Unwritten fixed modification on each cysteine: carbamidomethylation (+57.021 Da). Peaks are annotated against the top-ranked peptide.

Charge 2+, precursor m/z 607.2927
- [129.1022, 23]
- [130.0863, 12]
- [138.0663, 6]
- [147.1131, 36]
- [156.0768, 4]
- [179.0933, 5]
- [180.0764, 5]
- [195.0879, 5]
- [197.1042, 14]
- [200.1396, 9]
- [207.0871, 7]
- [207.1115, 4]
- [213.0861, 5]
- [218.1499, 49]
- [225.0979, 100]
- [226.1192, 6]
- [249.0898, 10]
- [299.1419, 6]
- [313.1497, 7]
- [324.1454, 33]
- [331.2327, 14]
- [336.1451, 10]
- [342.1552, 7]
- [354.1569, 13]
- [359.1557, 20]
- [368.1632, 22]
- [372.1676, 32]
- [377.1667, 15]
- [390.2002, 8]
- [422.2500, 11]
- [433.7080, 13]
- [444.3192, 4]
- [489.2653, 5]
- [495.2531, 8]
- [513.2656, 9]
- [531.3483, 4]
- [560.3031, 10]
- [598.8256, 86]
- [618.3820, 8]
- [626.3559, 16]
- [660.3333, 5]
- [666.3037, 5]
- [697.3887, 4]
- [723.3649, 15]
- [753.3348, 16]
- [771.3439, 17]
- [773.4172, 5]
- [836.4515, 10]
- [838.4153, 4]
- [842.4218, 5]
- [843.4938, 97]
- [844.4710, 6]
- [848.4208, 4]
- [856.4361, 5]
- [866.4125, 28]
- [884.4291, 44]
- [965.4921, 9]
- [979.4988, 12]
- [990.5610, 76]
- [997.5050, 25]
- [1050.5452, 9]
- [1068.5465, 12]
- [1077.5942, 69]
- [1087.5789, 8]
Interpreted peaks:
y1: 147.1131
y4: 390.2002
y5: 489.2653
y6: 560.3031
y7: 723.3649
y8: 836.4515
y9: 965.4921
b2: 249.0898
y1-H2O: 129.1022
y1-NH3: 130.0863
Proposed sequence: M[Oxidation]TELYAVGGEK (prob. 0.90)
Calculated mass: 1212.5696 Da; Mass error: +1.0 ppm; Organism: Aspergillus oryzae; Measured neutral mass: 1212.571 Da
Likely co-fragmented peptide: HSFPQSSLIAK (2+), giving y2 218.1499, b2 225.0979, y3 331.2327, b3 372.1676, y4 444.3192, y5 531.3483, y6 618.3820, b7 771.3439, y8 843.4938, b8 884.4291, y9 990.5610, b9 997.5050, b10 1068.5465, y10 1077.5942

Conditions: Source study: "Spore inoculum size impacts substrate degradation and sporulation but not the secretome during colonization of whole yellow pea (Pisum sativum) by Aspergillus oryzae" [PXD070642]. The study's record names Lathyrus oleraceus and Aspergillus oryzae RIB40. Experimental condition: material: aqueous extract of colonized pea; time: 7 days; medium: whole yellow pea (solid-state fermentation). Proteolysis was carried out with trypsin. Data acquired on Orbitrap Exploris 480.